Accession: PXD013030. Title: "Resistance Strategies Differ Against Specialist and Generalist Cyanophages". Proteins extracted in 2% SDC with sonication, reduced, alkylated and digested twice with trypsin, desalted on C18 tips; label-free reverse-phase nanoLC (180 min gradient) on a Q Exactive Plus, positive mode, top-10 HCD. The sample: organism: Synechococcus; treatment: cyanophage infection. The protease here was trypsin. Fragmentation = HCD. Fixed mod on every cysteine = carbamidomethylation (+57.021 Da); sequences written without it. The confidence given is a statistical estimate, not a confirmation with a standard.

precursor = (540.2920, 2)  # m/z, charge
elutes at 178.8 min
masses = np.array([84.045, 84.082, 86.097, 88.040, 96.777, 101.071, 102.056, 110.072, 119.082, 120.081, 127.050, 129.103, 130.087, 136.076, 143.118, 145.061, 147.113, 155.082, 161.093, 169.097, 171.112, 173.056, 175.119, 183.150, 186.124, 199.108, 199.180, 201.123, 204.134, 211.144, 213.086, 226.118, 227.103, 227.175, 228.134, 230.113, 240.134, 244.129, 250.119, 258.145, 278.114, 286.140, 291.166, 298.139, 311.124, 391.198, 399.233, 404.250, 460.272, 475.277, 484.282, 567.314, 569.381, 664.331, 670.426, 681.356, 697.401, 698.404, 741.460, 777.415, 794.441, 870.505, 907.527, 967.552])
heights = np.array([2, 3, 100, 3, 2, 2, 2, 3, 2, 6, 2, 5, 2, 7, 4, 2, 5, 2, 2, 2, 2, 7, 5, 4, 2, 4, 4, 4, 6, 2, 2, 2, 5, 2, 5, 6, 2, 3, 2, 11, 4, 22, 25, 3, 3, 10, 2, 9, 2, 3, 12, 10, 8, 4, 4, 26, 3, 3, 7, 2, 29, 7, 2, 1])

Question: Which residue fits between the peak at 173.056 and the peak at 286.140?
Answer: They sit 113.084 apart, and that matches leucine or isoleucine (L/I) (residue mass 113.084).

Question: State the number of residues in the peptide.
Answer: It has 10 residues.

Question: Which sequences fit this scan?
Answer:
  DGLLNYISGK (confidence 99%)

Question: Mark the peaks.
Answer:
84.082 imm. K-17
86.097 imm. L/I
88.040 a1
129.103 y1-18
130.087 y1-17
136.076 imm. Y
143.118 int GL-28
145.061 a2
147.113 y1
171.112 int GL
173.056 b2
186.124 y2-18
199.180 int LL-28
201.123 int IS
204.134 y2
227.175 int LL
228.134 int LN
250.119 int NY-28
258.145 a3
278.114 int NY
286.140 b3
291.166 y3
391.198 int LNY
404.250 y4
567.314 y5
664.331 y6-17
681.356 y6
777.415 y7-17
794.441 y7
907.527 y8

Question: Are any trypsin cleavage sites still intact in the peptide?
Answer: No missed cleavages.

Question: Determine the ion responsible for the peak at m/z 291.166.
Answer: Ion: y3. m/z: 291.166. Corresponds to the last 3 residues (SGK), charge 1+.